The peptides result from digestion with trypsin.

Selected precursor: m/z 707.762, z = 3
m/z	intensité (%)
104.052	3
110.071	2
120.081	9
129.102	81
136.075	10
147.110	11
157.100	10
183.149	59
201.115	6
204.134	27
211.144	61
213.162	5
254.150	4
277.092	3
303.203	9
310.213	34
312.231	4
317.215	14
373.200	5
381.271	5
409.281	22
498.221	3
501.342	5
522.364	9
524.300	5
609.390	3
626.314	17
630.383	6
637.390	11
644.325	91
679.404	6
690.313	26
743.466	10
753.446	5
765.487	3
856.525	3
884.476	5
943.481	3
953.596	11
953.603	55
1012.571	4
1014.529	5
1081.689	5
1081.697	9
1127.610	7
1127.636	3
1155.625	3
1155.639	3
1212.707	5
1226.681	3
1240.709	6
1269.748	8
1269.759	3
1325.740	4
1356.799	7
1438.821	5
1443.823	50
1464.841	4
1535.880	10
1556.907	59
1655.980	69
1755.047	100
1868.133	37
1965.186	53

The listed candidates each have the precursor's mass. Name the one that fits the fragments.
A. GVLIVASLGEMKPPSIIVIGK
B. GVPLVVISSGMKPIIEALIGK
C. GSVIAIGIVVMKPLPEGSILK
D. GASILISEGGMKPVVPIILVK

B fits best.

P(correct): 99%
Fragment assignments: 204.134 y2+ +GK | 317.215 y3+ +I | 501.342 y5+ +AL | 630.383 y6+ +E | 743.466 y7+ +I | 953.603 y9+ +PI | 1081.697 y10+ +K | 1269.759 y12+ +GM | 1356.799 y13+ +S | 1443.823 y14+ +S | 1556.907 y15+ +I | 1655.980 y16+ +V | 1755.047 y17+ +V | 1868.133 y18+ +L | 1965.186 y19+ +P | 254.150 b3+ +GVP | 765.487 b8+ | 129.102 a2+ | 183.149 int. PL-CO | 211.144 int. PL | 213.162 int. LV | 310.213 int. VPL | 312.231 int. LVV | 409.281 int. VPLV | 522.364 int. PLVVI | 637.390 int. PIIEAL | 104.052 imm. M